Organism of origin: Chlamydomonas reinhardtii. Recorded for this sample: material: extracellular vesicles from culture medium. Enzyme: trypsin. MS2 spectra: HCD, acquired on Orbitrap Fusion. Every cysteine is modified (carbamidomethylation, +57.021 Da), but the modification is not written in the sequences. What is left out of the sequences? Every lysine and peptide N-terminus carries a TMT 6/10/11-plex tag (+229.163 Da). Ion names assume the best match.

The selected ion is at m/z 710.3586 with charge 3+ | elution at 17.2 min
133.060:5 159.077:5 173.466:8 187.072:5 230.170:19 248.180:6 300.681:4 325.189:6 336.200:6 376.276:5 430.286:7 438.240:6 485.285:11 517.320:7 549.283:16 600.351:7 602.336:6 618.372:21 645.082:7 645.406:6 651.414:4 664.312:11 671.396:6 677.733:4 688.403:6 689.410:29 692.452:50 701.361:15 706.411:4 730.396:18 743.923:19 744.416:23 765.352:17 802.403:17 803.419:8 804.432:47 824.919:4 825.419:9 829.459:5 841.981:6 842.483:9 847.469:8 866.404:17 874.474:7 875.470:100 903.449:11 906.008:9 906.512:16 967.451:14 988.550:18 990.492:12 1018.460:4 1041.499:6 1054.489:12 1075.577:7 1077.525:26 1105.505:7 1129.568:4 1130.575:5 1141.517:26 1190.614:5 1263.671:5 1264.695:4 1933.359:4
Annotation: 875.470 -> b7, 804.432 -> b6, 689.410 -> b5, 1141.517 -> y11, 1077.525 -> y11-CH4SO, 618.372 -> b4, 230.170 -> whole tag, 988.550 -> b8, 802.403 -> y8-CH4SO, 866.404 -> y8, 765.352 -> y7, 549.283 -> y5, 701.361 -> y7-CH4SO, 967.451 -> y9, 990.492 -> y10-CH4SO, 1054.489 -> y10, 903.449 -> y9-CH4SO, 485.285 -> y5-CH4SO, 664.312 -> y6, 847.469 -> a7, 600.351 -> b4-H2O, 430.286 -> b2, 1075.577 -> b9, 517.320 -> b3, 671.396 -> b5-H2O, 187.072 -> int AN(+0.98), 159.077 -> int AN(+0.98)-CO, 1263.671 -> b11
Proposed peptide: SLSTAN(+0.98)AISSTTTDGGLM(+15.99)R
How sure: 0.99
PTMs: deamidation on N6 and oxidation on M18 | Mass error: +0.9 ppm | Cleavages seen: 13 of 18 | Organism: Chlamydomonas reinhardtii | Observed mass: 2128.054 Da | Stretches of unproven order: S1-L2, G15-R19